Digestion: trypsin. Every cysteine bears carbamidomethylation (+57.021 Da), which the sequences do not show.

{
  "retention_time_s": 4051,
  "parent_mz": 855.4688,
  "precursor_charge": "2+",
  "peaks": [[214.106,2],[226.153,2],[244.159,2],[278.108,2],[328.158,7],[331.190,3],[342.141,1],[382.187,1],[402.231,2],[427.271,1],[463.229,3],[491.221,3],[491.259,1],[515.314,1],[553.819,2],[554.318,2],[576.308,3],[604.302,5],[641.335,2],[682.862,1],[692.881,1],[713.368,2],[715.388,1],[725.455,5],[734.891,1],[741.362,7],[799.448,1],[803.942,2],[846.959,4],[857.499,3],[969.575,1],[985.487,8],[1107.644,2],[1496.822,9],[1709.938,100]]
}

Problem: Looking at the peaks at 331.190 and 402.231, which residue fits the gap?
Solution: The residue matching the gap of 71.041 is alanine (A), residue mass 71.037.

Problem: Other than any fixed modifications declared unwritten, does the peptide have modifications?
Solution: No modification to report.

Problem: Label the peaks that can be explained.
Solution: 331.190: y3, 402.231: y4, 515.314: y5, 725.455: y7, 969.575: y9, 553.819: y10^2, 1496.822: y13, 328.158: b3, 491.221: b4, 604.302: b5, 741.362: b6, 985.487: b8, 226.153: y2-H2O, 463.229: a4, 576.308: a5, 713.368: a6, 846.959: precursor-NH3^2, 1709.938: precursor, 382.187: internal HLM, 554.318: y10^2+i

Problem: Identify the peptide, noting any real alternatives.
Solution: NVNYLHLMPLLASPK
Reliability: firm, 99%

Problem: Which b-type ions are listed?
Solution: b3, b4, b5, b6 and b8.